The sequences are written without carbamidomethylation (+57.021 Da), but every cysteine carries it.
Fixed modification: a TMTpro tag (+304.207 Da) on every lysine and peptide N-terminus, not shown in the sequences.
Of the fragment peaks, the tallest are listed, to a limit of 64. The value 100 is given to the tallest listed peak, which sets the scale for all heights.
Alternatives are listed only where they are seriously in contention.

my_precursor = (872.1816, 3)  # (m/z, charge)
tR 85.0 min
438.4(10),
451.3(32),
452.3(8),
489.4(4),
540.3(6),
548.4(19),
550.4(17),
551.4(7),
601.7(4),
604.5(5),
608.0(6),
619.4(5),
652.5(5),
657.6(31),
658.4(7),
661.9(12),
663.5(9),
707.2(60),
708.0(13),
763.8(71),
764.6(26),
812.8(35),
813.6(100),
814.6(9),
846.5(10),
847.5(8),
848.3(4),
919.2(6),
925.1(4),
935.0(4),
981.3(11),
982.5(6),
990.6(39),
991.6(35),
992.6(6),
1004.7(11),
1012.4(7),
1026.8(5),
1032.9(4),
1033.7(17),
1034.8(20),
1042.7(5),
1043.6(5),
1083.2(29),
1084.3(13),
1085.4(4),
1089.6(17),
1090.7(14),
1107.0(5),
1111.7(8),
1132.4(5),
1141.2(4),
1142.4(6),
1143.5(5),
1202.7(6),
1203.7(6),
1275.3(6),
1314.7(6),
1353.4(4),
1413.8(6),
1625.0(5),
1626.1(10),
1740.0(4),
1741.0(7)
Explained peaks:
763.8,b12²⁺
707.2,b11²⁺
990.6,y6
812.8,b13²⁺
451.3,y1
657.6,b10²⁺
1089.6,y7
550.4,y2
1090.7,y7 iso1
846.5,b5
438.4,y5²⁺
663.5,y3
452.3,y1 iso1
551.4,y2 iso1
608.0,b9²⁺
1202.7,y8
919.2,b15²⁺
1203.7,y8 iso1
1625.0,b13
1042.7,b7
619.4,b3
1740.0,b14
Proposed peptide: VSQVQPVDGVVLVDPDLVK
Match confidence: 90%
Formula: C106[13C]14H202N24[15N]4O35 | Theoretical neutral mass: 2613.5238 Da | Mass error: -0.3 ppm | Explained intensity: 46% | Bonds covered: 13 of 18 | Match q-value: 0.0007 | Taxon: Homo sapiens | Measured neutral mass: 2613.523 Da | Order not fixed by the main ion series: V1-Q3, V4-Q5, P6-V7, D8-G9

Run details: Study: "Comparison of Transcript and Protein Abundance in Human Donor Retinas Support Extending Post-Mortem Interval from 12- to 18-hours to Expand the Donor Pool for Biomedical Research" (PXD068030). In terms of species, the sample is from Homo sapiens. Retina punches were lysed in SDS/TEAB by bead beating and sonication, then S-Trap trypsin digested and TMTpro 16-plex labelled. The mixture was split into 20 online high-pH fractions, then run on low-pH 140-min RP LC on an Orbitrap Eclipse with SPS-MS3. The sample: material: retina (macular punch inferior to fovea); mixed in multiplex: post-mortem interval 12 h and 18 h, 7 donors; fraction: high pH fraction 26% acetonitrile. The peptides result from digestion with trypsin. Instrument = Orbitrap Eclipse; fragmentation = CID. Fragment tolerance: 0.5 m/z.